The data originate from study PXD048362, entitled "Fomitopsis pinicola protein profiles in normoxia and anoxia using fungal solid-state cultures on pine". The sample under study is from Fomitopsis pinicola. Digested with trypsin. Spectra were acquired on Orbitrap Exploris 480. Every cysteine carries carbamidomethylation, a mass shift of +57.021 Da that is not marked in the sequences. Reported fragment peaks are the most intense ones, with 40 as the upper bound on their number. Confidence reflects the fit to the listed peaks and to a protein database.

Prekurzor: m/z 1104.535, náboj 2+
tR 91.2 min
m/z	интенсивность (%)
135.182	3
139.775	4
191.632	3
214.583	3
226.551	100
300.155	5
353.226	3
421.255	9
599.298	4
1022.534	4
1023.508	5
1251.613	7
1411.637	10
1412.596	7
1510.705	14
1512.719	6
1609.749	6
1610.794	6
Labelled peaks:
m/z 300.155: b3
m/z 421.255: y3
m/z 599.298: b6
m/z 1022.534: y10
m/z 1251.613: y13
m/z 1411.637: y14
m/z 1510.705: y15
m/z 1609.749: y16
What it could be:
  EGIDALVVCGGDGSLTGADVFR - probable, 90%
Calculated mass: 2207.0528 Da
Matched intensity: 29%
Source protein: ATP-dependent 6-phosphofructokinase (FOMPIDRAFT_1026181, S8DTB5)